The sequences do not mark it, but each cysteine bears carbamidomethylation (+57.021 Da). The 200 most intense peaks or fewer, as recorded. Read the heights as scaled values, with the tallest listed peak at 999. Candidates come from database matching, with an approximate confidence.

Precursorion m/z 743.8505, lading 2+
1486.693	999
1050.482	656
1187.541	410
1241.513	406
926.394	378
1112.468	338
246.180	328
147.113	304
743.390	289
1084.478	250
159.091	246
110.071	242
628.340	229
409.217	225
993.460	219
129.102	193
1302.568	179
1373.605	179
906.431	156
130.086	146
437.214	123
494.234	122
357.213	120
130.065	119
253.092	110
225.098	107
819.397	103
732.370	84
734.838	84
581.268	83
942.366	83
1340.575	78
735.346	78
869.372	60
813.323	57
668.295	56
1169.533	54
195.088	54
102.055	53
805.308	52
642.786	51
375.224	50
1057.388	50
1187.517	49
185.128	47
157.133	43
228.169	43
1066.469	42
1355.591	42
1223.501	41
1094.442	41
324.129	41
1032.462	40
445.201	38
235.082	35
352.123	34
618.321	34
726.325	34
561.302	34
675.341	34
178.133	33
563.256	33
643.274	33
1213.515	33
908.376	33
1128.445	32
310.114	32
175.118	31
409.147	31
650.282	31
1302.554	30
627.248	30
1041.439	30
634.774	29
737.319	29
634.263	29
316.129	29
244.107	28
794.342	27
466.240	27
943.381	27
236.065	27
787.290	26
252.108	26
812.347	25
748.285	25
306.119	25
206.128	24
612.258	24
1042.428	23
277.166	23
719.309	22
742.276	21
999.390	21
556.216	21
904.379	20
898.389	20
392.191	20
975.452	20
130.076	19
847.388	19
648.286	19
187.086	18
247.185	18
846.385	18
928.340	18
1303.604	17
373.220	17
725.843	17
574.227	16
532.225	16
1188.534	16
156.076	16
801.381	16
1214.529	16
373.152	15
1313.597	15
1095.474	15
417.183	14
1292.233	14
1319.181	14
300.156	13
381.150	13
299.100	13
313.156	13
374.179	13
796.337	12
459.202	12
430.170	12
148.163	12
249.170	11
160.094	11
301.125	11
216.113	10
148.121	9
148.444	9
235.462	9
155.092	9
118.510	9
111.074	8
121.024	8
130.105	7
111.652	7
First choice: LADHGSSSGGGWEVK
How sure: very high, 99%
Modifications: none | Monoisotopic mass: 1485.6848 Da | Intensity explained: 79% | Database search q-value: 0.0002 | Precursor neutral mass: 1485.686 Da | Order taken from the database: none
Labelled peaks: 147.113 y1, 246.180 y2, 375.224 y3, 561.302 y4, 618.321 y5, 675.341 y6, 732.370 y7, 819.397 y8, 906.431 y9, 993.460 y10, 1050.482 y11, 1187.541 y12, 1302.568 y13, 1373.605 y14, 185.128 b2, 300.156 b3, 437.214 b4, 494.234 b5, 581.268 b6, 668.295 b7, 812.347 b9, 869.372 b10, 926.394 b11, 1112.468 b12, 1241.513 b13, 1340.575 b14, 129.102 y1-H2O, 130.086 y1-NH3, 228.169 y2-H2O, 357.213 y3-H2O, 801.381 y8-H2O, 445.201 y9-NH3^2, 975.452 y10-H2O, 1032.462 y11-H2O, 1169.533 y12-H2O, 642.786 y13-H2O^2, 643.274 y13-NH3^2, 1355.591 y14-H2O, 563.256 b6-H2O, 650.282 b7-H2O, 737.319 b8-H2O, 794.342 b9-H2O, 908.376 b11-H2O, 1223.501 b13-H2O, 612.258 b13-H2O^2, 157.133 a2, 409.217 a4, 466.240 a5, 1084.478 a12, 1213.515 a13, 734.838 precursor-H2O^2, 1486.693 precursor, 195.088 internal-HG, 216.113 internal-GW-CO, 225.098 internal-DH-CO, 244.107 internal-GW, 253.092 internal-DH, 310.114 internal-DHG, 316.129 internal-WE, 324.129 internal-ADH, 373.152 internal-GWE, 381.150 internal-ADHG, 430.170 internal-GGWE, 102.055 immonium E, 110.071 immonium H, 159.091 immonium W, 111.074 immonium H 13C, 160.094 immonium W 13C, 247.185 y2 13C, 735.346 precursor-H2O^2 13C, 1214.529 a13 13C

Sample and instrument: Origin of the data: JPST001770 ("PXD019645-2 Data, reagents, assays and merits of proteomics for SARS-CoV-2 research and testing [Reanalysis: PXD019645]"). Proteins were digested with trypsin. Instrument used: Orbitrap Fusion Lumos.